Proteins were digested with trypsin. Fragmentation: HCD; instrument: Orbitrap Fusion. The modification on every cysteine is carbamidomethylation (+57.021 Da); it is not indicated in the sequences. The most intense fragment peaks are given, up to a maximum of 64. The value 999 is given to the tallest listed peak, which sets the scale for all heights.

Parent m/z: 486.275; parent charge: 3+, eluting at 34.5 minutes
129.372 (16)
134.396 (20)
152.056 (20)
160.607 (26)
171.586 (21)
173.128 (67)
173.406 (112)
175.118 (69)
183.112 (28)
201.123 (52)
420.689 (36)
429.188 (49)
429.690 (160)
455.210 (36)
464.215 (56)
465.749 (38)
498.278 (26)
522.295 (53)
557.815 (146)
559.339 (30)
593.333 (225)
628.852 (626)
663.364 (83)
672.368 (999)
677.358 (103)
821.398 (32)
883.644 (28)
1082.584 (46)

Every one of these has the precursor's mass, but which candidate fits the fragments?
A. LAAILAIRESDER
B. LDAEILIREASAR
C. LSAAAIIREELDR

The answer is C. Matched fragment ions of the b and y series: 2 for A, 2 for B and 8 for C.

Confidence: 0.99
Annotated peaks:
mz,ion
175.118,y1
465.749,y7(2+)
522.295,y8(2+)
557.815,y9(2+)
593.333,y10(2+)
628.852,y11(2+)
672.368,y12(2+)
201.123,b2
663.364,y12-H2O(2+)
183.112,b2-H2O
173.128,a2